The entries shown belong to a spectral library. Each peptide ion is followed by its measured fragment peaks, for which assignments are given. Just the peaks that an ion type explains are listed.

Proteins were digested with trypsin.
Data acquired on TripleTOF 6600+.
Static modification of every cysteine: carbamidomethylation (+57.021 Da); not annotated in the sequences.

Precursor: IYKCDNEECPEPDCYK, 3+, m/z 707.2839
BEGIN PEAKS
129.102,8% y1-H2O
199.108,8% internal PE-CO
227.103,8% internal PE
292.169,13% y2-H2O
439.183,8% internal PEPD
470.209,8% y3
598.228,13% b9-NH3++
606.735,8% b9++
682.284,71% y5
793.324,13% y6-H2O
811.334,8% y6
858.294,8% y13++
908.386,100% y7
922.361,8% y14++
923.385,8% b7
1052.438,17% b8
1068.413,25% y8
END PEAKS
Assignment confidence: 0.99

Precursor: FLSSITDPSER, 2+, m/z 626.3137
BEGIN PEAKS
233.167,38% a2
261.156,48% b2
488.243,85% y4
603.272,25% y5
617.300,17% parent-H2O++
704.320,83% y6
764.372,17% b7
817.396,25% y7
904.451,17% y8
991.462,100% y9
END PEAKS
Assignment confidence: 0.99

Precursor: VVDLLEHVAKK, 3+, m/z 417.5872
BEGIN PEAKS
129.102,11% y1-H2O
147.113,8% y1
171.151,30% a2
199.148,17% b2
412.756,8% y7++
469.303,13% y8++
517.806,7% y9-H2O++
526.811,100% y9++
576.346,37% y10++
END PEAKS
Assignment confidence: 0.99